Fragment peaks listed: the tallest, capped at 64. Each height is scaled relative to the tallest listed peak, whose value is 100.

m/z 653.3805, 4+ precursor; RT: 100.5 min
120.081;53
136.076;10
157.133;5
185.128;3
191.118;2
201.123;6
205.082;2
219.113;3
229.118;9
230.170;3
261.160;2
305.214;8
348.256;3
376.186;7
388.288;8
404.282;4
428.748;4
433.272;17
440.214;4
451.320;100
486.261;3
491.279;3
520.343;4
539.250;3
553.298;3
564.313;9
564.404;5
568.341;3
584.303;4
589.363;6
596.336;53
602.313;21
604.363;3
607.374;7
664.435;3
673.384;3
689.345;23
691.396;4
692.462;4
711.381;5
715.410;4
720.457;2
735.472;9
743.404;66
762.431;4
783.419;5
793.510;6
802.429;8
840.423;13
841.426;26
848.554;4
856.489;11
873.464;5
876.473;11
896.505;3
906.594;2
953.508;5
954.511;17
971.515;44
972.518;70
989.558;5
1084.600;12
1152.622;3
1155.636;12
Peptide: [TMTpro]-ADISANIYPDINIITGALK[TMTpro]
Confidence: 0.99
Runners-up: -
Molecular formula: C106[13C]14H198N24[15N]4O35; Theoretical neutral mass: 2609.4925 Da; Precursor mass error: +0.1 ppm; Matched intensity: 24%; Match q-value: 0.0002; Protein: Beta-chimaerin (Chn2, Q03070)
Fragment ions:
immonium Y: 136.076
tag ion: 305.214
a1: 348.256
int PDIN: 440.214
y1: 451.320
b2: 491.279
int PDINI: 553.298
y2: 564.404
b3: 604.363
b4-H2O: 673.384
b4: 691.396
y4: 692.462
b5: 762.431
y5: 793.510
b6: 876.473
y6: 906.594
b7: 989.558
b8: 1152.622

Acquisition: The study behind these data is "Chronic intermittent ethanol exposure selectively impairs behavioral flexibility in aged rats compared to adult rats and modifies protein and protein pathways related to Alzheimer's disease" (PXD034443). Biological source: Rattus norvegicus. The sample: material: hippocampus; time: aged (70 weeks old at start); tmt mix: ethanol gavage and water gavage rats; fraction: 11. The digestion used trypsin. Spectra were acquired on Q Exactive HF.